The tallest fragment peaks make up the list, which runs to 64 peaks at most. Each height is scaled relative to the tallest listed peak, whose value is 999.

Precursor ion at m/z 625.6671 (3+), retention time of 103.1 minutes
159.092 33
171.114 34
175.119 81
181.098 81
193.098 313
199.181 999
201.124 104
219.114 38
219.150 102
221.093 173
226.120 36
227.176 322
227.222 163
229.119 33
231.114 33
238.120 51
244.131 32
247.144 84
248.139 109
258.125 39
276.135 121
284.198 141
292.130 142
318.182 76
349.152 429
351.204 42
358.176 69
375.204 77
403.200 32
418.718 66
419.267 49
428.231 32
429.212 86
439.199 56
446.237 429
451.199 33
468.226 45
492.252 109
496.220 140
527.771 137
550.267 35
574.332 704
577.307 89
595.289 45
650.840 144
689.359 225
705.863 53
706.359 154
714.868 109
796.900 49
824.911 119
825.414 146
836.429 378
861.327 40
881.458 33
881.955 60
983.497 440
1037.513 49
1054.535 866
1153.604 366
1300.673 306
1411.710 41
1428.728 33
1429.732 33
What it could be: {"LLGYQFVAFFDKPSSR": "99%"}
Formula: C90H131N21O23
Precursor error: +3.6 ppm
Intensity explained: 90%
Bonds covered: 13 of 15
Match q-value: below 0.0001
Protein: Vitellogenin 2 (vtg2, Q1MTC4)
Species: Danio rerio
Fragment ions:
a2: 199.181
y9: 1054.535
y5: 574.332
y8: 983.497
y4: 446.237
internal GYQ: 349.152
y7: 836.429
y10: 1153.604
b2: 227.176
internal GY-CO: 193.098
y11: 1300.673
y6: 689.359
internal GY: 221.093
y12-NH3 2+: 706.359
y14 2+ 13C: 825.414
y11 2+: 650.840
internal YQ: 292.130
b3: 284.198
internal GYQF: 496.220
y9 2+: 527.771
internal QF: 276.135
y14 2+: 824.911
y8 2+: 492.252
internal QF-CO: 248.139
y12 2+: 714.868
internal FV-CO: 219.150
y10 2+: 577.307
y4-NH3: 429.212
internal FV: 247.144
y1: 175.119
internal QFV: 375.204
internal FVA: 318.182
y7 2+: 418.718
y15 2+ 13C: 881.955
internal YQF: 439.199
y12-H2O 2+: 705.863
y9-NH3: 1037.513
y12-NH3: 1411.710
internal AF: 219.114
internal LG: 171.114
y12 13C: 1429.732
y15 2+: 881.458
y12: 1428.728
y4-H2O: 428.231
internal DK: 244.131

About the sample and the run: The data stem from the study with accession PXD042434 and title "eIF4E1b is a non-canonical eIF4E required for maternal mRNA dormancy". The sample was sourced from Danio rerio. The study asks how the germline-specific cap-binding protein eIF4E1b stores and represses maternal mRNAs in zebrafish. Interaction partners were identified by anti-GFP immunoprecipitation with mass spectrometry from oocytes and embryos expressing GFP-tagged eIF4E1b or eIF4E1c, with wild-type lysates as bead controls. TMT proteomics of embryo stages and proteomics of mutant gonads were also performed. The digestion used trypsin. How were the ions fragmented? By HCD.